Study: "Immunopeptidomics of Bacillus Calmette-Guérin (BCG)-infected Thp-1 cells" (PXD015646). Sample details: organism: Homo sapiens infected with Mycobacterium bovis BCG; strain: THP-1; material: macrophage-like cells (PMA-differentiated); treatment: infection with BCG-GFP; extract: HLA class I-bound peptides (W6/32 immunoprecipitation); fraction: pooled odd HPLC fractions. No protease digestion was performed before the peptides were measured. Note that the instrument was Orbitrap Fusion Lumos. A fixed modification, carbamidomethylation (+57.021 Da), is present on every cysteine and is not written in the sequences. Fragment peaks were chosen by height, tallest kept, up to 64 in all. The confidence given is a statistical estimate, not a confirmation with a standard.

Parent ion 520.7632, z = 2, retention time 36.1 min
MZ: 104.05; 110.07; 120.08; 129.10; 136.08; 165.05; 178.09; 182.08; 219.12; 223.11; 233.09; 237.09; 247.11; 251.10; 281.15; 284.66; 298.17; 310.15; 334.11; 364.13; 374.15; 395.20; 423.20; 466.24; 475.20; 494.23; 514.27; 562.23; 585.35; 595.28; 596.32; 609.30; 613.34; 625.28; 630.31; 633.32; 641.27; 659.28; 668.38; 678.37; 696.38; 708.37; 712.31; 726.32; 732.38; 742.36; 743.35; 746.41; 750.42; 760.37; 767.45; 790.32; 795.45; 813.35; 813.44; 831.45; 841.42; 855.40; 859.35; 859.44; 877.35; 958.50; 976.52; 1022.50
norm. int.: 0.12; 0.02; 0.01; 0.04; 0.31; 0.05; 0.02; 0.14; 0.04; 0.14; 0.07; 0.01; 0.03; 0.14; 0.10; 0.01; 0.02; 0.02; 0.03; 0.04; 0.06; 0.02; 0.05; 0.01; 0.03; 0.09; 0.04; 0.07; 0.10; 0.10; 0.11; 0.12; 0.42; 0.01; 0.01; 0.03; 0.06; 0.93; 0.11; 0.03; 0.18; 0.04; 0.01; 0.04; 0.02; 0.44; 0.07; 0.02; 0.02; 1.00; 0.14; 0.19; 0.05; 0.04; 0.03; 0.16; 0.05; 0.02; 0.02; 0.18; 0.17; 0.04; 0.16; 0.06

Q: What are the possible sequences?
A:
- QARASVM[Oxidation]VY (very high)

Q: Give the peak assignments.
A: 104.05 -> M immonium | 136.08 -> Y immonium | 182.08 -> y1 | 219.12 -> internal VM[Oxidation]-CO | 247.11 -> internal VM[Oxidation] | 281.15 -> y2 | 298.17 -> b6-H2O++ | 514.27 -> b5 | 585.35 -> a6 | 596.32 -> b6-NH3 | 613.34 -> b6 | 696.38 -> b7-CH4SO | 732.38 -> a7 | 742.36 -> b7-H2O | 743.35 -> b7-NH3 | 760.37 -> b7 | 795.45 -> b8-CH4SO | 831.45 -> a8 | 841.42 -> y7 | 859.44 -> b8
Likely also present: YSMPSTHAM[Oxidation], charge 2, m/z 520.71; its peaks: 237.09 -> y2 | 251.10 -> b2 | 374.15 -> y3 | 475.20 -> y4 | 562.23 -> y5 | 659.28 -> y6 | 790.32 -> y7 | 877.35 -> y8